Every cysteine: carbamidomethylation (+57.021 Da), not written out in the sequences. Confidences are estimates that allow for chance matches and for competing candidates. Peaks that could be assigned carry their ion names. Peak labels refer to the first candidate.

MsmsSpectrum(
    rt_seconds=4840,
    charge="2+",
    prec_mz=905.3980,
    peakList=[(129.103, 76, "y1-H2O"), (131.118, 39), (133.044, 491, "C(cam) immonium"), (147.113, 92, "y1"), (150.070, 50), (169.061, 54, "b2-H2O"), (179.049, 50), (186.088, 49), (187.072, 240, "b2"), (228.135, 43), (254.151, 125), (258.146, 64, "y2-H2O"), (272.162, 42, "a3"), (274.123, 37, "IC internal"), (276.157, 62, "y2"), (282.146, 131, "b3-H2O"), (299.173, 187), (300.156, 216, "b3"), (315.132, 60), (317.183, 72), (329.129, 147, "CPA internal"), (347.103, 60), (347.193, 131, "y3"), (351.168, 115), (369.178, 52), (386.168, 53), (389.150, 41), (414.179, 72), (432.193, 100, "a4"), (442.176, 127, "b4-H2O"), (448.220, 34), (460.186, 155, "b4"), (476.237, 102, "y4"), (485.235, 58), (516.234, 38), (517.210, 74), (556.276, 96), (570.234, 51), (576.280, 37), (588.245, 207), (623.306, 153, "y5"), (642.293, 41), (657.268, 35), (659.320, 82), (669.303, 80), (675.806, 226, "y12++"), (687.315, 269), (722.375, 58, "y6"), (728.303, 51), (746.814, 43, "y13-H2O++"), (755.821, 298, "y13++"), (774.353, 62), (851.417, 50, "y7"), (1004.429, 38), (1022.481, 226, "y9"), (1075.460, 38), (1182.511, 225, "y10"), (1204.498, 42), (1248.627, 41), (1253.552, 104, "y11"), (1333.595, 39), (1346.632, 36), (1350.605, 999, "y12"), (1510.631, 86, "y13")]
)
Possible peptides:
- EGICPACGNEVFEAEK - 99%
Modifications: only the fixed ones
Elemental formula: C75H116N20O28S2
Precursor error: +5.8 ppm
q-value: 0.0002
Protein match: Cysteine and glycine-rich protein (muscle Lim 1.2, I2G9D7)
Observed mass: 1808.781 Da
Order not fixed by the main ion series: E1-G2, G8-N9

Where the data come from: The sample under study is from Nematostella vectensis. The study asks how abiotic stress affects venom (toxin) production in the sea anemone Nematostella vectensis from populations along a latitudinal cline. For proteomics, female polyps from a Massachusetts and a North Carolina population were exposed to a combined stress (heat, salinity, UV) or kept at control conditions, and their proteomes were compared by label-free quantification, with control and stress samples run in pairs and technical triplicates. Recorded for this sample: material: whole polyps (3 females pooled); strain: North Carolina population; treatment: control (20 °C, normal conditions). The proteins had been digested by trypsin. The mass spectrometer used was Q Exactive, with HCD as the fragmentation method.